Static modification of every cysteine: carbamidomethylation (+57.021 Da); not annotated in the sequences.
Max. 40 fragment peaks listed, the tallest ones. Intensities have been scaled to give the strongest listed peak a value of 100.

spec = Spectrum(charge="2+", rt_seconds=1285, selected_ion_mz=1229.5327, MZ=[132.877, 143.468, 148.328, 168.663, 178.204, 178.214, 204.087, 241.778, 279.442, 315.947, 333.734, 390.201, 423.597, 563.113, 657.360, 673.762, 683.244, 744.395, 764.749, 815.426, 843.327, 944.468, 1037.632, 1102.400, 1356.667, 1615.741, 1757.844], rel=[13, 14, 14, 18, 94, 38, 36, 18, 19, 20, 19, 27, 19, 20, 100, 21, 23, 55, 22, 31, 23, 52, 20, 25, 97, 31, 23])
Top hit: TSYSDM[Oxidation]AAGSDPESVEASPAVNEK [0.90]
Theoretical neutral mass: 2457.0489 Da
Precursor error: +0.8 ppm
Bonds covered: 8 of 23
Taxon: Homo sapiens
Peptide ends: one end was not made by the enzyme
Order not fixed by the main ion series: T1-M6, G9-D11, P12-V15, P19-V21, N22-K24
Fragment ions:
* 657.360 = y6
* 1356.667 = y13
* 744.395 = y7
* 944.468 = y9
* 815.426 = y8
* 1615.741 = y16
* 390.201 = y3
* 1102.400 = b11
* 683.244 = b6-18
* 843.327 = b8
* 1757.844 = y18

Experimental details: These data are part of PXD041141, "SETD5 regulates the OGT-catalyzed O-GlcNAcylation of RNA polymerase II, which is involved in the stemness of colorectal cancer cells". Sample: Homo sapiens. Experimental condition: material: cells; genotype: overexpression of Flag-tagged SETD5 and OGT; treatment: Thiamet-G (OGA inhibitor); extract: anti-FLAG immunoprecipitation, SETD5 gel band in-gel tryptic digest. Protein cleavage by trypsin. Which instrument and fragmentation? Orbitrap Fusion Lumos and HCD.